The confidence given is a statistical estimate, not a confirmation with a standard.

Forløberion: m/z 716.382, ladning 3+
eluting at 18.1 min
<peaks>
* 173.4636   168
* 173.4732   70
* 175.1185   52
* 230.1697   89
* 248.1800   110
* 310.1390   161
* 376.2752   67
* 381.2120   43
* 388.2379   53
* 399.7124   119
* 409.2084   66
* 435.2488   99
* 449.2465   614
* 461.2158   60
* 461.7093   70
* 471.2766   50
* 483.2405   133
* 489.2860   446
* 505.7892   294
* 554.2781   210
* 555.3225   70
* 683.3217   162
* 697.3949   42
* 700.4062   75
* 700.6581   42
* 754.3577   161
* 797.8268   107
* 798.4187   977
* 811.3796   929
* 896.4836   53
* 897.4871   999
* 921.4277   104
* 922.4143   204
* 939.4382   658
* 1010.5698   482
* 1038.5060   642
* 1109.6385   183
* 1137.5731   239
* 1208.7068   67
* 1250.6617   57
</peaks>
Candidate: [TMT6plex]-SATPPDVLVVQGAEAGGHGR (firm)
Calculated monoisotopic mass: 2146.1334 Da
Protein match: Nitronate monooxygenase domain-containing protein (CTHT_0074680, G0SI66)
Location: 158-177
Taxon: Chaetomium thermophilum
Order taken from the database: S1-A2, P4-D6, G16-G19
Matched peaks: y1 = 175.12, y5 = 483.24, y6 = 554.28, y7 = 683.32, y8 = 754.36, y9 = 811.38, y10 = 939.44, y11 = 1038.51, y12 = 1137.57, y13 = 1250.66, b2 = 388.24, b3 = 489.29, b6 = 798.42, b7 = 897.49, b8 = 1010.57, b9 = 1109.64, b10 = 1208.71, y10-18 = 921.43, y10-17 = 922.41, y10-18^2+ = 461.22, y10-17^2+ = 461.71, b3-18 = 471.28, internal PPD = 310.14, internal PPDV = 409.21, whole tag = 230.17

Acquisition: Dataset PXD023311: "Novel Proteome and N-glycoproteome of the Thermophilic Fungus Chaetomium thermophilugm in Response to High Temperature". Source organism: Thermochaetoides thermophila. Conditions of this sample: strain: CGMCC 3.17990; material: mycelium; medium: CCM medium; time: 3 days growth; temperature: 30, 50 and 55 °C mixed in one TMT set; fraction: 15. Digestion protease: trypsin. Fragment spectra were generated by HCD and measured on Q Exactive Plus.